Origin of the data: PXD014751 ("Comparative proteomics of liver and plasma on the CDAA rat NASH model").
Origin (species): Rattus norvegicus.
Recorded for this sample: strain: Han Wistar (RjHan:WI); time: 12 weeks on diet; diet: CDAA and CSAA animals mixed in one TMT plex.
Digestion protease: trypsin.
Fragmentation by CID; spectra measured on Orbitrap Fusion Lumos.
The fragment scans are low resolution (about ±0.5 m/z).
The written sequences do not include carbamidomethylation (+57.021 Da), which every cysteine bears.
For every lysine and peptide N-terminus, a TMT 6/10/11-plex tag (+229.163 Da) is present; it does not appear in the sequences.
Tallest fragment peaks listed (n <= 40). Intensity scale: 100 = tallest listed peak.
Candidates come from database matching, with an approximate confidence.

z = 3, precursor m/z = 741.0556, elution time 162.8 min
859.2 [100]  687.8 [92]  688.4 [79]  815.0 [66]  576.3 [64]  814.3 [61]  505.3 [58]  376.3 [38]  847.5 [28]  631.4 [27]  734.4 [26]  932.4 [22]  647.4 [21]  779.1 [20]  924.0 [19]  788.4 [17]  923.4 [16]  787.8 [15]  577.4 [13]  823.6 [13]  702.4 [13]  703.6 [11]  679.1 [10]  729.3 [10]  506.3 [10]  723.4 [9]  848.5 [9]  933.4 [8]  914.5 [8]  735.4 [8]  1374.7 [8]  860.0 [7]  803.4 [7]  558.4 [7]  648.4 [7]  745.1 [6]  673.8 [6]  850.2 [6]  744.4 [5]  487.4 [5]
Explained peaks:
y_1 376.3
y_2 505.3
y_3 576.3
y_4 647.4
y_5 734.4
y_6 847.5
b_4 702.4
b_5 803.4
b_6 932.4
b_9++ 631.4
b_10 1374.7
b_10++ 687.8
b_11++ 744.4
b_12++ 787.8
b_13++ 823.6
b_14++ 859.2
b_15++ 923.4
y_2-H2O 487.4
y_3-H2O 558.4
b_12-H2O++ 779.1
b_13-H2O++ 814.3
b_14-H2O++ 850.2
b_15-H2O++ or b_6-H2O 914.5
y_2 iso1 506.3
y_3 iso1 577.4
y_4 iso1 648.4
y_6 iso1 848.5
b_6 iso1 933.4
Candidates: {"DEDITESQNILSAAEK": "almost certain, 99%"}
Molecular formula: C88[13C]8H159N21[15N]2O36 | Monoisotopic mass: 2220.1527 Da | Mass error: -3.5 ppm | Cleavages seen: 10 of 15 | Protein: Glutathione S-transferase kappa 1 (Gstk1, P24473) | Protein positions: 129-144 | Stretches of unproven order: D1-I4, S7-N9